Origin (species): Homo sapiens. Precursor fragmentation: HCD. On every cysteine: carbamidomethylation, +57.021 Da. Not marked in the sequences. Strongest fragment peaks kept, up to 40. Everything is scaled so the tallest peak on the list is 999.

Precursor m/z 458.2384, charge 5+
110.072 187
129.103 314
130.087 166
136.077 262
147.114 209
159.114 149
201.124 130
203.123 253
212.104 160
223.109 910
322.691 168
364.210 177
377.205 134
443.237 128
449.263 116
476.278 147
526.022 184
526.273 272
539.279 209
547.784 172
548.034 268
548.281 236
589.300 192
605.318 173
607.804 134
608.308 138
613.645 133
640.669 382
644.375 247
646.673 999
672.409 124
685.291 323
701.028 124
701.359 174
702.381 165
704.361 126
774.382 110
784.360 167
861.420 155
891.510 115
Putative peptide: VSYVRPEEIHTNEKEVTEK
Certainty: high, 99%
Other candidates: none
Mods: none | Theoretical neutral mass: 2286.1492 Da | Mass error: +2.8 ppm | Matched intensity: 44% | Bond coverage: 10 of 18 | Protein's organism: Homo sapiens | Neutral mass: 2286.156 Da | Stretches of unproven order: V1-S2, R5-E8, T11-K14, T17-E18
Fragment matches:
646.67: y16^3
129.10: y1-18
136.08: imm Y
539.28: y9^2
147.11: y1
110.07: imm H
701.36: y17^3 M+1
605.32: y5
130.09: y1-17
159.11: a2
476.28: y4
608.31: y10^2 M+1
377.21: y3
607.80: y10^2
613.65: y15^3
443.24: y11^3
704.36: b12-18^2
701.03: y17^3